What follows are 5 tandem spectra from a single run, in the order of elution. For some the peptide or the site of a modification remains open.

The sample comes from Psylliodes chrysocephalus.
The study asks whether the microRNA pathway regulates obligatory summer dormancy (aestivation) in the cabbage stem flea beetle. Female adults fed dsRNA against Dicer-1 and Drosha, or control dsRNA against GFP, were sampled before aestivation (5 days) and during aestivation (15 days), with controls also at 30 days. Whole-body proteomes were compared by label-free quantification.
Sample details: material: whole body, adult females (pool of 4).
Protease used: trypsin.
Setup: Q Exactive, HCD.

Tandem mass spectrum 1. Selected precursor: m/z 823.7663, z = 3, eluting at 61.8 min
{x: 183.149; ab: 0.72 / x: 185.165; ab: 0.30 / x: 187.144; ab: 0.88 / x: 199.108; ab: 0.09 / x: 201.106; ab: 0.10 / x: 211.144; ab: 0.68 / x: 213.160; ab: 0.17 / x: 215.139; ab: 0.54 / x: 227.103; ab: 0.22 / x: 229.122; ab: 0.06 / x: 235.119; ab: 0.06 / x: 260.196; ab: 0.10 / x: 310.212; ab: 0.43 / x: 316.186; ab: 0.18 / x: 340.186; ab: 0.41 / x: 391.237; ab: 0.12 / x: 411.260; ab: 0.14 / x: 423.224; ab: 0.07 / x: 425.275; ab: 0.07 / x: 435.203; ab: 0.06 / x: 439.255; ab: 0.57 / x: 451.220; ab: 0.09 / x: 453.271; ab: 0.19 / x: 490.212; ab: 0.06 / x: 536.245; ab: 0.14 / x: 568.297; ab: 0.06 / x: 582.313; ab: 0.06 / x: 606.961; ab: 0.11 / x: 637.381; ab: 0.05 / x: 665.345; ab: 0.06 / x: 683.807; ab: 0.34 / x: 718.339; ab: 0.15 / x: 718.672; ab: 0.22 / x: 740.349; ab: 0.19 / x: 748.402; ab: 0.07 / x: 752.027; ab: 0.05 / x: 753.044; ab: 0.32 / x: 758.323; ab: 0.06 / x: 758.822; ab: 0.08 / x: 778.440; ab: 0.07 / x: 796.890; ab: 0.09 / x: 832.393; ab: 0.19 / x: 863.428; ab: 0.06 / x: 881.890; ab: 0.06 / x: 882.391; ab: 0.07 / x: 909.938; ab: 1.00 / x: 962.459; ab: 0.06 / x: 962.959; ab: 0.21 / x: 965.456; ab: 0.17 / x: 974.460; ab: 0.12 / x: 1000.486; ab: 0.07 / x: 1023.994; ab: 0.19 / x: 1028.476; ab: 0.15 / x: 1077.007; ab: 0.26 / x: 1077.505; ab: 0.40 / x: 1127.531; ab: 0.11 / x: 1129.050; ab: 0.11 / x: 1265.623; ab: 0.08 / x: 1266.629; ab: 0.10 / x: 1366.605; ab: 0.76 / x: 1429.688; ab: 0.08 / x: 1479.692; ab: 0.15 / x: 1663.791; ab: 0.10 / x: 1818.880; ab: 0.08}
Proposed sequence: IVPIVEPEILPD[Dehydrated]GDHDLVTC[Carbamidomethyl]QK, tentative, 45%; or IVPIVEPEILPDGD[Dehydrated]HDLVTC[Carbamidomethyl]QK, tentative, 45%
The site of the modification is ambiguous.
From protein: Fructose-bisphosphate aldolase (PSYICH_LOCUS3347, A0A9P0G9X2)
Position in protein: 183-204
Peak assignments (best match):
{x: 183.149; ab: 0.72; annotation: none / x: 185.165; ab: 0.30; annotation: a2 / x: 187.144; ab: 0.88; annotation: none / x: 199.108; ab: 0.09; annotation: none / x: 201.106; ab: 0.10; annotation: none / x: 211.144; ab: 0.68; annotation: none / x: 213.160; ab: 0.17; annotation: b2 / x: 215.139; ab: 0.54; annotation: none / x: 227.103; ab: 0.22; annotation: none / x: 229.122; ab: 0.06; annotation: none / x: 235.119; ab: 0.06; annotation: none / x: 260.196; ab: 0.10; annotation: none / x: 310.212; ab: 0.43; annotation: b3 / x: 316.186; ab: 0.18; annotation: none / x: 340.186; ab: 0.41; annotation: int(PEI) / x: 391.237; ab: 0.12; annotation: none / x: 411.260; ab: 0.14; annotation: none / x: 423.224; ab: 0.07; annotation: none / x: 425.275; ab: 0.07; annotation: none / x: 435.203; ab: 0.06; annotation: y3 / x: 439.255; ab: 0.57; annotation: int(PIVE) / x: 451.220; ab: 0.09; annotation: none / x: 453.271; ab: 0.19; annotation: int(PEIL) / x: 490.212; ab: 0.06; annotation: none / x: 536.245; ab: 0.14; annotation: y4 / x: 568.297; ab: 0.06; annotation: none / x: 582.313; ab: 0.06; annotation: none / x: 606.961; ab: 0.11; annotation: none / x: 637.381; ab: 0.05; annotation: none / x: 665.345; ab: 0.06; annotation: none / x: 683.807; ab: 0.34; annotation: y12^2 / x: 718.339; ab: 0.15; annotation: none / x: 718.672; ab: 0.22; annotation: none / x: 740.349; ab: 0.19; annotation: y13^2 / x: 748.402; ab: 0.07; annotation: y6 / x: 752.027; ab: 0.05; annotation: none / x: 753.044; ab: 0.32; annotation: y20^3 / x: 758.323; ab: 0.06; annotation: none / x: 758.822; ab: 0.08; annotation: none / x: 778.440; ab: 0.07; annotation: none / x: 796.890; ab: 0.09; annotation: y14^2 / x: 832.393; ab: 0.19; annotation: none / x: 863.428; ab: 0.06; annotation: y7 / x: 881.890; ab: 0.06; annotation: none / x: 882.391; ab: 0.07; annotation: none / x: 909.938; ab: 1.00; annotation: y16^2 / x: 962.459; ab: 0.06; annotation: none / x: 962.959; ab: 0.21; annotation: none / x: 965.456; ab: 0.17; annotation: y17-H2O^2 / x: 974.460; ab: 0.12; annotation: y17^2 / x: 1000.486; ab: 0.07; annotation: y8 / x: 1023.994; ab: 0.19; annotation: y18^2 / x: 1028.476; ab: 0.15; annotation: none / x: 1077.007; ab: 0.26; annotation: none / x: 1077.505; ab: 0.40; annotation: none / x: 1127.531; ab: 0.11; annotation: none / x: 1129.050; ab: 0.11; annotation: none / x: 1265.623; ab: 0.08; annotation: none / x: 1266.629; ab: 0.10; annotation: none / x: 1366.605; ab: 0.76; annotation: y12 / x: 1429.688; ab: 0.08; annotation: none / x: 1479.692; ab: 0.15; annotation: y13 / x: 1663.791; ab: 0.10; annotation: none / x: 1818.880; ab: 0.08; annotation: y16}

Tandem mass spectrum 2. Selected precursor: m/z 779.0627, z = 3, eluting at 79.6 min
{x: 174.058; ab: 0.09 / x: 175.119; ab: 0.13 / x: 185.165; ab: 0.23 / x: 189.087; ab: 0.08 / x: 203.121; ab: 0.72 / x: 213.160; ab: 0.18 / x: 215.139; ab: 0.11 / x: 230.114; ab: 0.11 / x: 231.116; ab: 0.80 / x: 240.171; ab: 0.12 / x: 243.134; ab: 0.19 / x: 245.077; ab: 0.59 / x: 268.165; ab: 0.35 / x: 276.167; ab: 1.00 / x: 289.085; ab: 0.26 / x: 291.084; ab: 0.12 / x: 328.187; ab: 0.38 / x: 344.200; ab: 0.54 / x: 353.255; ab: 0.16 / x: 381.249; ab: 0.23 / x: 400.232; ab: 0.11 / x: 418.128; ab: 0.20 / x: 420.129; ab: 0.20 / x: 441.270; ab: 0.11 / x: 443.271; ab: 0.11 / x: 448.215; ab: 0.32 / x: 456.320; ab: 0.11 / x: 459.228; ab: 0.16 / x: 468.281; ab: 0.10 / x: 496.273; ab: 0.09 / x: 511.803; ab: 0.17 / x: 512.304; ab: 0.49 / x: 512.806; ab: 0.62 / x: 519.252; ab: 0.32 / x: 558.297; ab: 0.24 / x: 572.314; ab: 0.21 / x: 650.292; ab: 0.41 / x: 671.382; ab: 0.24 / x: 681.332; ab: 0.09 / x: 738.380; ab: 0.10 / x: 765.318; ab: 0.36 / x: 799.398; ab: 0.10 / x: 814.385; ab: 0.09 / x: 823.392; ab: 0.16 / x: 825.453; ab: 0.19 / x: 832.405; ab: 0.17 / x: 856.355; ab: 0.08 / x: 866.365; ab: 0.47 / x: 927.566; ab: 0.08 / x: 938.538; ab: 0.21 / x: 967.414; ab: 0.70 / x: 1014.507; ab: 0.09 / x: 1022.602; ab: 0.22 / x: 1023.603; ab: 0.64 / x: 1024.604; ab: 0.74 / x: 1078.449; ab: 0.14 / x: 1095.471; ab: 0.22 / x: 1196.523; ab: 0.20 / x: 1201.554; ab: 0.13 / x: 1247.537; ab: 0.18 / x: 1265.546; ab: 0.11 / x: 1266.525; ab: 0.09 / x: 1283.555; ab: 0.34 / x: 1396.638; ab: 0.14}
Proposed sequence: MVLVDLPGIISTQTTDMAGDTR as its M+1 isotope, confident, 99%
Calculated monoisotopic mass: 2333.1607 Da
Share of listed intensity explained: 61%
Backbone bonds with an ion: 18 of 21
From protein: Dynamin-like GTPase OPA1, mitochondrial (PSYICH_LOCUS5779, A0A9P0GBF7)
Position in protein: 405-426
Peak assignments:
{x: 174.058; ab: 0.09; annotation: none / x: 175.119; ab: 0.13; annotation: y1 / x: 185.165; ab: 0.23; annotation: int(VL-CO) / x: 189.087; ab: 0.08; annotation: int(ST) / x: 203.121; ab: 0.72; annotation: a2 / x: 213.160; ab: 0.18; annotation: int(VL) / x: 215.139; ab: 0.11; annotation: none / x: 230.114; ab: 0.11; annotation: int(TQ) / x: 231.116; ab: 0.80; annotation: b2 / x: 240.171; ab: 0.12; annotation: none / x: 243.134; ab: 0.19; annotation: none / x: 245.077; ab: 0.59; annotation: none / x: 268.165; ab: 0.35; annotation: int(LPG) / x: 276.167; ab: 1.00; annotation: y2 / x: 289.085; ab: 0.26; annotation: none / x: 291.084; ab: 0.12; annotation: none / x: 328.187; ab: 0.38; annotation: int(LVD) / x: 344.200; ab: 0.54; annotation: b3 / x: 353.255; ab: 0.16; annotation: none / x: 381.249; ab: 0.23; annotation: int(LPGI) / x: 400.232; ab: 0.11; annotation: none / x: 418.128; ab: 0.20; annotation: none / x: 420.129; ab: 0.20; annotation: none / x: 441.270; ab: 0.11; annotation: int(LVDL) / x: 443.271; ab: 0.11; annotation: b4 / x: 448.215; ab: 0.32; annotation: y4 / x: 456.320; ab: 0.11; annotation: none / x: 459.228; ab: 0.16; annotation: none / x: 468.281; ab: 0.10; annotation: int(PGIIS) / x: 496.273; ab: 0.09; annotation: none / x: 511.803; ab: 0.17; annotation: none / x: 512.304; ab: 0.49; annotation: none / x: 512.806; ab: 0.62; annotation: none / x: 519.252; ab: 0.32; annotation: y5 / x: 558.297; ab: 0.24; annotation: b5 / x: 572.314; ab: 0.21; annotation: none / x: 650.292; ab: 0.41; annotation: y6 / x: 671.382; ab: 0.24; annotation: b6 / x: 681.332; ab: 0.09; annotation: none / x: 738.380; ab: 0.10; annotation: none / x: 765.318; ab: 0.36; annotation: y7 / x: 799.398; ab: 0.10; annotation: none / x: 814.385; ab: 0.09; annotation: none / x: 823.392; ab: 0.16; annotation: y16-H2O^2 / x: 825.453; ab: 0.19; annotation: b8 / x: 832.405; ab: 0.17; annotation: y16^2 / x: 856.355; ab: 0.08; annotation: none / x: 866.365; ab: 0.47; annotation: y8 / x: 927.566; ab: 0.08; annotation: none / x: 938.538; ab: 0.21; annotation: b9 / x: 967.414; ab: 0.70; annotation: y9 / x: 1014.507; ab: 0.09; annotation: none / x: 1022.602; ab: 0.22; annotation: none / x: 1023.603; ab: 0.64; annotation: none / x: 1024.604; ab: 0.74; annotation: none / x: 1078.449; ab: 0.14; annotation: y10-NH3 / x: 1095.471; ab: 0.22; annotation: y10 / x: 1196.523; ab: 0.20; annotation: y11 / x: 1201.554; ab: 0.13; annotation: none / x: 1247.537; ab: 0.18; annotation: none / x: 1265.546; ab: 0.11; annotation: y12-H2O / x: 1266.525; ab: 0.09; annotation: y12-NH3 / x: 1283.555; ab: 0.34; annotation: y12 / x: 1396.638; ab: 0.14; annotation: y13}

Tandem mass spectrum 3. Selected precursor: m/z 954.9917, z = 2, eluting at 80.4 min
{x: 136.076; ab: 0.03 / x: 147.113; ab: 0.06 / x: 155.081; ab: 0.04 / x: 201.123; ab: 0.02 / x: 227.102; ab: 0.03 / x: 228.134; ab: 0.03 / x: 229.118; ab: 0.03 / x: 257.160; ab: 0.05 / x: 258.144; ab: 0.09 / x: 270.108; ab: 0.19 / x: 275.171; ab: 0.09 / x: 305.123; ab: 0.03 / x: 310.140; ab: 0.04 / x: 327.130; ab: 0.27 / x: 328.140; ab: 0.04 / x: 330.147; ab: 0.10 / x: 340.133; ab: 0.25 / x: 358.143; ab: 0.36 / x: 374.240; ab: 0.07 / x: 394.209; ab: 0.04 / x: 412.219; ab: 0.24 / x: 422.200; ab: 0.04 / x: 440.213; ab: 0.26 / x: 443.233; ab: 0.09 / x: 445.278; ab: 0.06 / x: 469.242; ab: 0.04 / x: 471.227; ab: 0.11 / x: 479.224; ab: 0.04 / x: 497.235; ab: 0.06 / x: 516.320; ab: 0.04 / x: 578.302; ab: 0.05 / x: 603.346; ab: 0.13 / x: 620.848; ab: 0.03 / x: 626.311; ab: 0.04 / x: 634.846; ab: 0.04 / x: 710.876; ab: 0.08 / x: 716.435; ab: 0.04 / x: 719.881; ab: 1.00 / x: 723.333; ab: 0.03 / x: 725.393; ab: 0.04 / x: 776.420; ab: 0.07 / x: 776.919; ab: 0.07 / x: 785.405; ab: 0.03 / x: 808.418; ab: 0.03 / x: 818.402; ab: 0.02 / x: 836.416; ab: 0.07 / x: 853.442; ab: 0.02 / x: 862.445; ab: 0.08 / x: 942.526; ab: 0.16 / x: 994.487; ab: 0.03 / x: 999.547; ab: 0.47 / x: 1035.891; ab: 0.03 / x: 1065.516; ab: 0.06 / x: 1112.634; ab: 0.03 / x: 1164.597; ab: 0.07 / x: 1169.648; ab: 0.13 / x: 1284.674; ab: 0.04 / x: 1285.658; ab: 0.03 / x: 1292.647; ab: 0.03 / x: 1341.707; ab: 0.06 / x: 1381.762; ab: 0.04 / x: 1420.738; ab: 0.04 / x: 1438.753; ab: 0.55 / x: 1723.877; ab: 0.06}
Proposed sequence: C[Pyro-carbamidomethyl]TIIPGDGIGPEISAAVQK, leaning, 70%
Peak assignments:
{x: 136.076; ab: 0.03; annotation: none / x: 147.113; ab: 0.06; annotation: y1 / x: 155.081; ab: 0.04; annotation: int(PG) / x: 201.123; ab: 0.02; annotation: int(IS) / x: 227.102; ab: 0.03; annotation: int(PE) / x: 228.134; ab: 0.03; annotation: int(VQ) / x: 229.118; ab: 0.03; annotation: none / x: 257.160; ab: 0.05; annotation: y2-H2O / x: 258.144; ab: 0.09; annotation: y2-NH3 / x: 270.108; ab: 0.19; annotation: int(PGD) / x: 275.171; ab: 0.09; annotation: y2 / x: 305.123; ab: 0.03; annotation: none / x: 310.140; ab: 0.04; annotation: none / x: 327.130; ab: 0.27; annotation: int(PGDG) / x: 328.140; ab: 0.04; annotation: none / x: 330.147; ab: 0.10; annotation: a3 / x: 340.133; ab: 0.25; annotation: b3-H2O / x: 358.143; ab: 0.36; annotation: b3 / x: 374.240; ab: 0.07; annotation: y3 / x: 394.209; ab: 0.04; annotation: none / x: 412.219; ab: 0.24; annotation: none / x: 422.200; ab: 0.04; annotation: none / x: 440.213; ab: 0.26; annotation: int(PGDGI) / x: 443.233; ab: 0.09; annotation: a4 / x: 445.278; ab: 0.06; annotation: y4 / x: 469.242; ab: 0.04; annotation: none / x: 471.227; ab: 0.11; annotation: b4 / x: 479.224; ab: 0.04; annotation: none / x: 497.235; ab: 0.06; annotation: int(PGDGIG) / x: 516.320; ab: 0.04; annotation: y5 / x: 578.302; ab: 0.05; annotation: none / x: 603.346; ab: 0.13; annotation: y6 / x: 620.848; ab: 0.03; annotation: none / x: 626.311; ab: 0.04; annotation: none / x: 634.846; ab: 0.04; annotation: none / x: 710.876; ab: 0.08; annotation: y15-H2O^2 / x: 716.435; ab: 0.04; annotation: y7 / x: 719.881; ab: 1.00; annotation: y15^2 / x: 723.333; ab: 0.03; annotation: none / x: 725.393; ab: 0.04; annotation: none / x: 776.420; ab: 0.07; annotation: y16^2 / x: 776.919; ab: 0.07; annotation: y16^2 M+1 / x: 785.405; ab: 0.03; annotation: none / x: 808.418; ab: 0.03; annotation: none / x: 818.402; ab: 0.02; annotation: none / x: 836.416; ab: 0.07; annotation: none / x: 853.442; ab: 0.02; annotation: none / x: 862.445; ab: 0.08; annotation: none / x: 942.526; ab: 0.16; annotation: y9 / x: 994.487; ab: 0.03; annotation: none / x: 999.547; ab: 0.47; annotation: y10 / x: 1035.891; ab: 0.03; annotation: none / x: 1065.516; ab: 0.06; annotation: none / x: 1112.634; ab: 0.03; annotation: y11 / x: 1164.597; ab: 0.07; annotation: none / x: 1169.648; ab: 0.13; annotation: y12 / x: 1284.674; ab: 0.04; annotation: y13 / x: 1285.658; ab: 0.03; annotation: none / x: 1292.647; ab: 0.03; annotation: none / x: 1341.707; ab: 0.06; annotation: y14 / x: 1381.762; ab: 0.04; annotation: none / x: 1420.738; ab: 0.04; annotation: y15-H2O / x: 1438.753; ab: 0.55; annotation: y15 / x: 1723.877; ab: 0.06; annotation: none}

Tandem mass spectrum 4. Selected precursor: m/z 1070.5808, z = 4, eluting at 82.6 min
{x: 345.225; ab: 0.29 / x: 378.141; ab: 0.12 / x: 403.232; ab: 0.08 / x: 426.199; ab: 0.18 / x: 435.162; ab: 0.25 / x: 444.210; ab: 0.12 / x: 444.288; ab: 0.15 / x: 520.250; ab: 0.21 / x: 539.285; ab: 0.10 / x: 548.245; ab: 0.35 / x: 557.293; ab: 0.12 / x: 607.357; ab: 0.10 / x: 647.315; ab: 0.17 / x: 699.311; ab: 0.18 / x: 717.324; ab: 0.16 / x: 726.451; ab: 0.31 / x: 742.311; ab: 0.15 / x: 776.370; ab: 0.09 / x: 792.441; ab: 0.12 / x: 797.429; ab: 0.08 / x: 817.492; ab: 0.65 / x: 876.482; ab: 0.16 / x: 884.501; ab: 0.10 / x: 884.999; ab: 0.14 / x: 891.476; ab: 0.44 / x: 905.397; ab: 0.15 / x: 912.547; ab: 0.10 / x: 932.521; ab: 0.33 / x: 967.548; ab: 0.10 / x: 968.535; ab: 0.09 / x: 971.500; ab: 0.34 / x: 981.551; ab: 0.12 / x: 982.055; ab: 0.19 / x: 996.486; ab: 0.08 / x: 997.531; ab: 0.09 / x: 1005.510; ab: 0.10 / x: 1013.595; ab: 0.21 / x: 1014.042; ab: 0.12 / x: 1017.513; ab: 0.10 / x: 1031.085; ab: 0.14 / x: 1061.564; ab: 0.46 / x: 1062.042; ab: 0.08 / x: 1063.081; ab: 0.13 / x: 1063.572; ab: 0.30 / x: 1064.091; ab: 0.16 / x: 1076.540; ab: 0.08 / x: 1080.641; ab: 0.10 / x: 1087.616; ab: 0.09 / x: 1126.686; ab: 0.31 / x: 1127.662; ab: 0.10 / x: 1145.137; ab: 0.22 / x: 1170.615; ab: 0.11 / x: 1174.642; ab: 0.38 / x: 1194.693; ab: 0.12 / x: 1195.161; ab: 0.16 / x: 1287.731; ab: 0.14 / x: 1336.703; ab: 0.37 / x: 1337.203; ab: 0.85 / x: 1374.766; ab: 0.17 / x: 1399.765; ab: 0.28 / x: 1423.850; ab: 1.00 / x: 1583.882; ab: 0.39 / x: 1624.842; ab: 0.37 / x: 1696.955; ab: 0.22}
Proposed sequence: LALYTALAGIKPHEC[Carbamidomethyl]LPIVLDVGTN[Deamidated]NQSLLEDPLYVGLR as its M+2 isotope, doubtful, 30%; or LALYTALAGIKPHEC[Carbamidomethyl]LPIVLDVGTNN[Deamidated]QSLLEDPLYVGLR as its M+2 isotope, doubtful, 30%; or LALYTALAGIKPHEC[Carbamidomethyl]LPIVLDVGTNNQSLLEDPLYVGLR as its M+3 isotope, doubtful, 25%; or LALYTALAGIKPHEC[Carbamidomethyl]LPIVLDVGTNNQ[Deamidated]SLLEDPLYVGLR as its M+2 isotope, doubtful, 5%
Either deamidation, or the instrument picked a heavier isotope.
From protein: Malic enzyme (PSYICH_LOCUS2611, A0A9P0CCI7)
Position in protein: 209-247
Peak assignments (best match):
{x: 345.225; ab: 0.29; annotation: y3 / x: 378.141; ab: 0.12; annotation: none / x: 403.232; ab: 0.08; annotation: none / x: 426.199; ab: 0.18; annotation: none / x: 435.162; ab: 0.25; annotation: none / x: 444.210; ab: 0.12; annotation: none / x: 444.288; ab: 0.15; annotation: y4 / x: 520.250; ab: 0.21; annotation: none / x: 539.285; ab: 0.10; annotation: none / x: 548.245; ab: 0.35; annotation: none / x: 557.293; ab: 0.12; annotation: none / x: 607.357; ab: 0.10; annotation: y5 / x: 647.315; ab: 0.17; annotation: none / x: 699.311; ab: 0.18; annotation: none / x: 717.324; ab: 0.16; annotation: none / x: 726.451; ab: 0.31; annotation: none / x: 742.311; ab: 0.15; annotation: none / x: 776.370; ab: 0.09; annotation: none / x: 792.441; ab: 0.12; annotation: none / x: 797.429; ab: 0.08; annotation: none / x: 817.492; ab: 0.65; annotation: b8 / x: 876.482; ab: 0.16; annotation: b16^2 / x: 884.501; ab: 0.10; annotation: none / x: 884.999; ab: 0.14; annotation: none / x: 891.476; ab: 0.44; annotation: none / x: 905.397; ab: 0.15; annotation: none / x: 912.547; ab: 0.10; annotation: none / x: 932.521; ab: 0.33; annotation: y8 / x: 967.548; ab: 0.10; annotation: none / x: 968.535; ab: 0.09; annotation: none / x: 971.500; ab: 0.34; annotation: none / x: 981.551; ab: 0.12; annotation: b18^2 / x: 982.055; ab: 0.19; annotation: b18^2 M+1 / x: 996.486; ab: 0.08; annotation: none / x: 997.531; ab: 0.09; annotation: b28^3 / x: 1005.510; ab: 0.10; annotation: none / x: 1013.595; ab: 0.21; annotation: none / x: 1014.042; ab: 0.12; annotation: none / x: 1017.513; ab: 0.10; annotation: none / x: 1031.085; ab: 0.14; annotation: b19^2 / x: 1061.564; ab: 0.46; annotation: y9 / x: 1062.042; ab: 0.08; annotation: none / x: 1063.081; ab: 0.13; annotation: none / x: 1063.572; ab: 0.30; annotation: none / x: 1064.091; ab: 0.16; annotation: none / x: 1076.540; ab: 0.08; annotation: none / x: 1080.641; ab: 0.10; annotation: none / x: 1087.616; ab: 0.09; annotation: b20^2 / x: 1126.686; ab: 0.31; annotation: none / x: 1127.662; ab: 0.10; annotation: none / x: 1145.137; ab: 0.22; annotation: b21^2 / x: 1170.615; ab: 0.11; annotation: none / x: 1174.642; ab: 0.38; annotation: y10 / x: 1194.693; ab: 0.12; annotation: none / x: 1195.161; ab: 0.16; annotation: none / x: 1287.731; ab: 0.14; annotation: y11 / x: 1336.703; ab: 0.37; annotation: none / x: 1337.203; ab: 0.85; annotation: none / x: 1374.766; ab: 0.17; annotation: y12 / x: 1399.765; ab: 0.28; annotation: none / x: 1423.850; ab: 1.00; annotation: none / x: 1583.882; ab: 0.39; annotation: none / x: 1624.842; ab: 0.37; annotation: none / x: 1696.955; ab: 0.22; annotation: none}

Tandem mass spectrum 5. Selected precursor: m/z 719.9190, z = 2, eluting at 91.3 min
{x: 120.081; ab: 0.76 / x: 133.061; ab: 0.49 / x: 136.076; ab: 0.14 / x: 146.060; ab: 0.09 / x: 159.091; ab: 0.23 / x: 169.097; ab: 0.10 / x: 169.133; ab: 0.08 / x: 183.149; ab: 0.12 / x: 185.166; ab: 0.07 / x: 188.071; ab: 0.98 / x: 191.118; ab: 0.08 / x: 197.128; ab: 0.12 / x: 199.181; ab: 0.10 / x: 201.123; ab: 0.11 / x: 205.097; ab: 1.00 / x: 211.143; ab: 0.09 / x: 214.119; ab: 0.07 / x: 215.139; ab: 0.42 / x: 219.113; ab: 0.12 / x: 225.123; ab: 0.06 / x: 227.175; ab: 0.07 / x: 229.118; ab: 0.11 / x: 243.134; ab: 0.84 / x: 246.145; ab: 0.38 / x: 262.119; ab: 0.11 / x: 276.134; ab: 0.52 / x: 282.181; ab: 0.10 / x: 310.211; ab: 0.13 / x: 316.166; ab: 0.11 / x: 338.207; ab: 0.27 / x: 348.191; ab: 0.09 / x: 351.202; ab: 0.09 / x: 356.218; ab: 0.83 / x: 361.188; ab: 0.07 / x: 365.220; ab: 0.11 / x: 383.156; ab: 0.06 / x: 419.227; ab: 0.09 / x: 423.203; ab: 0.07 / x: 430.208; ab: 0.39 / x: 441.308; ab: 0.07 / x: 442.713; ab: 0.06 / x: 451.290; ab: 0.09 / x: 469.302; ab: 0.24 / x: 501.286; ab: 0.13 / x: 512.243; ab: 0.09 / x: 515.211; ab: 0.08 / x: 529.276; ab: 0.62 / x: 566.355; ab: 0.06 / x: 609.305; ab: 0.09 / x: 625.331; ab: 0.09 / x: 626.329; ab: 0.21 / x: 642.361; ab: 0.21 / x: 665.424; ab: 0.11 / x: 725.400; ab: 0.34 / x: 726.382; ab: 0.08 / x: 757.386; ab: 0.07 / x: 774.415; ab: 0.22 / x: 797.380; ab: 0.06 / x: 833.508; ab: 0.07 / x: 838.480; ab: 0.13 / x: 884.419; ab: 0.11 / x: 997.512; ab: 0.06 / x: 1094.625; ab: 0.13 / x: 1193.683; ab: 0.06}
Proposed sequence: EIILPVPAFNVIN, confident, 99%
Calculated monoisotopic mass: 1437.8232 Da
Share of listed intensity explained: 54%
Backbone bonds with an ion: 9 of 12
From protein: Enolase (PSYICH_LOCUS12029, A0A9P0GK15)
Position in protein: 208-220
Peak assignments:
{x: 120.081; ab: 0.76; annotation: imm. F / x: 133.061; ab: 0.49; annotation: y1 / x: 136.076; ab: 0.14; annotation: none / x: 146.060; ab: 0.09; annotation: none / x: 159.091; ab: 0.23; annotation: none / x: 169.097; ab: 0.10; annotation: none / x: 169.133; ab: 0.08; annotation: none / x: 183.149; ab: 0.12; annotation: none / x: 185.166; ab: 0.07; annotation: none / x: 188.071; ab: 0.98; annotation: none / x: 191.118; ab: 0.08; annotation: none / x: 197.128; ab: 0.12; annotation: none / x: 199.181; ab: 0.10; annotation: none / x: 201.123; ab: 0.11; annotation: none / x: 205.097; ab: 1.00; annotation: none / x: 211.143; ab: 0.09; annotation: none / x: 214.119; ab: 0.07; annotation: none / x: 215.139; ab: 0.42; annotation: a2 / x: 219.113; ab: 0.12; annotation: none / x: 225.123; ab: 0.06; annotation: b2-H2O / x: 227.175; ab: 0.07; annotation: none / x: 229.118; ab: 0.11; annotation: y2-NH3 / x: 243.134; ab: 0.84; annotation: b2 / x: 246.145; ab: 0.38; annotation: y2 / x: 262.119; ab: 0.11; annotation: none / x: 276.134; ab: 0.52; annotation: none / x: 282.181; ab: 0.10; annotation: none / x: 310.211; ab: 0.13; annotation: int(LPV) / x: 316.166; ab: 0.11; annotation: int(PAF) / x: 338.207; ab: 0.27; annotation: b3-H2O / x: 348.191; ab: 0.09; annotation: none / x: 351.202; ab: 0.09; annotation: none / x: 356.218; ab: 0.83; annotation: b3 / x: 361.188; ab: 0.07; annotation: int(FNV) / x: 365.220; ab: 0.11; annotation: int(PVPA) / x: 383.156; ab: 0.06; annotation: none / x: 419.227; ab: 0.09; annotation: none / x: 423.203; ab: 0.07; annotation: none / x: 430.208; ab: 0.39; annotation: int(PAFN) / x: 441.308; ab: 0.07; annotation: a4 / x: 442.713; ab: 0.06; annotation: none / x: 451.290; ab: 0.09; annotation: b4-H2O / x: 469.302; ab: 0.24; annotation: b4 / x: 501.286; ab: 0.13; annotation: none / x: 512.243; ab: 0.09; annotation: none / x: 515.211; ab: 0.08; annotation: none / x: 529.276; ab: 0.62; annotation: int(PAFNV) / x: 566.355; ab: 0.06; annotation: b5 / x: 609.305; ab: 0.09; annotation: none / x: 625.331; ab: 0.09; annotation: none / x: 626.329; ab: 0.21; annotation: int(PVPAFN) / x: 642.361; ab: 0.21; annotation: int(PAFNVI) / x: 665.424; ab: 0.11; annotation: b6 / x: 725.400; ab: 0.34; annotation: none / x: 726.382; ab: 0.08; annotation: none / x: 757.386; ab: 0.07; annotation: y7-NH3 / x: 774.415; ab: 0.22; annotation: y7 / x: 797.380; ab: 0.06; annotation: none / x: 833.508; ab: 0.07; annotation: b8 / x: 838.480; ab: 0.13; annotation: none / x: 884.419; ab: 0.11; annotation: none / x: 997.512; ab: 0.06; annotation: none / x: 1094.625; ab: 0.13; annotation: b10 / x: 1193.683; ab: 0.06; annotation: b11}